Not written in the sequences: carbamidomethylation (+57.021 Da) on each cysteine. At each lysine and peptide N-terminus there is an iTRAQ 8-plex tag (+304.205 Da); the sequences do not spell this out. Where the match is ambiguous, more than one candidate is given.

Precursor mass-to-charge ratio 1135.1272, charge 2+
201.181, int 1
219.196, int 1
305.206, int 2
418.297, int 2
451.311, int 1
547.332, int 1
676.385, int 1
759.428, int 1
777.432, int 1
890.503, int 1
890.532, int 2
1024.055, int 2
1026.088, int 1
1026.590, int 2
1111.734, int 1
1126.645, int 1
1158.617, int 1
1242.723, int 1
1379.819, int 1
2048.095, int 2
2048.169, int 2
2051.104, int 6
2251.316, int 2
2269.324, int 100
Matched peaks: 451.311 [y1], 1242.723 [y6], 1379.819 [y7], 418.297 [b1], 547.332 [b2], 676.385 [b3], 777.432 [b4], 890.503 [b5], 1158.617 [b7], 759.428 [b4-H2O], 1126.645 [parent-NH3++], 2269.324 [parent]
Likeliest peptide: IEETLHMGGNKK
Match confidence: 90%
Alternatives: nothing close
Modifications: only the fixed ones
Chemical formula: C78[13C]21H169N26[15N]3O28S
Precursor mass error: -27.7 ppm
Share of listed intensity explained: 83%
Backbone bonds with an ion: 8 of 11
Protein's organism: Arachis hypogaea
Measured neutral mass: 2268.240 Da

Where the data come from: The origin of the sample is Arachis hypogaea. Experimental condition: run type: fraction series; material: shell; extract: high-pH reversed-phase peptide fraction; itraq channels: mixed treatment conditions. The peptides result from digestion with trypsin. The mass spectrometer used for acquisition was TripleTOF 5600.